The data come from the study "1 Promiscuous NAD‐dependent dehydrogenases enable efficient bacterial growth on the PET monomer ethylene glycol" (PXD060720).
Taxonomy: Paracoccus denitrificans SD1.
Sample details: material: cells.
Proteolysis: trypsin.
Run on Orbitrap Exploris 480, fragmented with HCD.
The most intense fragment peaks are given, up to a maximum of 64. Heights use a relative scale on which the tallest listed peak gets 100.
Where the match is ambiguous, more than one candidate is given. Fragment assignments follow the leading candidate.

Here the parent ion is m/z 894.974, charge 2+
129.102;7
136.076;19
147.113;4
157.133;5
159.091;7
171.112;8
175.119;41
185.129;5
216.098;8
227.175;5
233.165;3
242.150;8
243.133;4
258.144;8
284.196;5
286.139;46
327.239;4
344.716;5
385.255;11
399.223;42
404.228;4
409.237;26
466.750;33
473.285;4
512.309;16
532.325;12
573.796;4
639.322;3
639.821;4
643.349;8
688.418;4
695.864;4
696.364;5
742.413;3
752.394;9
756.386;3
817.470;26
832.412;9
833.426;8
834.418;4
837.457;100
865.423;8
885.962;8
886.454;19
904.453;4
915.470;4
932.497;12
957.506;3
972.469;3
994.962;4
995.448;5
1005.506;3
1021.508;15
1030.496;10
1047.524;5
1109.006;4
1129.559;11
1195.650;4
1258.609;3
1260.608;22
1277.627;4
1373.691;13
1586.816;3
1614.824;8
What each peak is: 837.457 (y14++); 286.139 (b3); 399.223 (b4); 175.119 (y1); 466.750 (y7++); 817.470 (y6); 1260.608 (y10-NH3); 886.454 (prec-NH3++); 512.309 (b5); 1373.691 (y11-NH3); 932.497 (y7); 532.325 (y4); 385.255 (y3); 1129.559 (y9-NH3); 1030.496 (y8-NH3); 752.394 (y12++); 1614.824 (b14); 171.112 (int(GL)); 643.349 (b6); 258.144 (a3); 885.962 (prec-H2O++); 227.175 (int(LL)); 696.364 (y11++ M+1); 284.196 (int(GLL)); 1047.524 (y8); 695.864 (y11++); 1277.627 (y10); 639.821 (y10++ M+1); 573.796 (y9++); 688.418 (y5); 915.470 (y7-NH3); 742.413 (b7); 639.322 (y10++); 972.469 (b9); 1586.816 (a14)
Sequence: DGLLIMVDDERFPLR
Confidence: 90%
Mods: none; Theoretical neutral mass: 1787.9240 Da; Matched intensity: 73%; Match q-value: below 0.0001; Species: Paracoccus denitrificans; Order not shown by the fragments: G2-L3, P13-L14